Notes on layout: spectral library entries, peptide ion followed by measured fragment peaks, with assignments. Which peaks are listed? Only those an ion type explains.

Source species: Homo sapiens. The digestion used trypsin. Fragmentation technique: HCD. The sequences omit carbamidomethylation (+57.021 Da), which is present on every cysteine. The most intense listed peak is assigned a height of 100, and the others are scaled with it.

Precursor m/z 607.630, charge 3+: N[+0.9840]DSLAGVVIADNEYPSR
136.076:22 Y immonium
173.129:9 internal SL-CO
175.120:25 y1+
180.106:7 y3++
185.130:8 internal LA
185.166:16 internal VI-CO
201.125:6 internal SL
203.067:8 a2+
213.161:9 internal VI
228.136:14 internal AGV
230.078:11 internal DN
231.062:24 b2+
244.094:6 internal NE
256.167:11 internal GVV
262.153:9 y2+
272.161:6 internal SLA
300.084:25 b3-H2O+
318.094:17 b3+
327.204:13 internal AGVV
342.178:16 y3-NH3+
359.206:100 y3+
413.171:13 b4-H2O+
502.215:8 b5+
522.270:95 y4+
541.229:9 b6-H2O+
559.241:16 b6+
630.312:10 a7+
640.298:20 b7-H2O+
651.312:29 y5+
658.307:50 b7+
739.368:15 b8-H2O+
748.329:9 y6-NH3+
757.376:37 b8+
765.355:50 y6+
863.357:23 y7-NH3+
870.461:8 b9+
880.383:62 y7+
933.408:8 y8-H2O+
934.397:28 y8-NH3+
951.421:86 y8+
1047.484:12 y9-NH3+
1064.508:34 y9+
1163.577:10 y10+
Posterior probability: 99%

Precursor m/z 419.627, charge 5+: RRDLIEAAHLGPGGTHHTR
110.071:100 H immonium
127.087:8 internal GP-CO
155.081:6 internal GP
175.119:8 y1+
198.111:4 y3-H2O++
207.116:10 y3++
212.103:4 internal GPG
214.622:11 b3++
275.645:5 y4++
276.166:14 y2+
288.147:4 y8+++
354.680:4 y6++
354.864:12 b9+++
383.190:9 y7++
390.535:4 y11+++
392.227:12 b6++
411.566:7 b11+++
413.225:25 y3+
416.025:5 precursor-H2O^5
416.224:5 precursor-NH3^5
422.711:5 y8-H2O++
427.745:22 b7++
431.717:24 y8++
451.222:7 y9-H2O++
460.227:26 y9++
463.263:65 b8++
481.931:5 b14+++
516.770:5 y10++
531.793:39 b9++
550.284:11 y4+
588.335:4 b10++
616.845:7 b11++
708.354:5 y6+
765.374:20 y7+
925.520:8 b8+
Posterior probability: 99%

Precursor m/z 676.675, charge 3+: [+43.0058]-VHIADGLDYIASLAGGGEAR
185.126:4 internal IA
187.071:5 internal AD
201.123:5 internal SL
246.155:13 y2+
280.139:11 b2+
375.198:4 y3+
393.224:8 b3+
432.219:6 y4+
464.262:5 b4+
489.240:20 y5+
514.244:15 b9++
546.262:100 y6+
570.787:21 b10++
579.284:4 b5+
606.305:8 b11++
617.299:96 y7+
636.305:7 b6+
640.815:5 b12-H2O++
649.821:4 b12++
730.381:17 y8+
817.413:34 y9+
864.419:68 b8+
870.443:6 y10-H2O+
888.451:35 y10+
999.487:8 a9+
1027.482:79 b9+
1140.565:12 b10+
1211.605:5 b11+
1280.628:19 b12-H2O+
1298.637:4 b12+
Posterior probability: 99%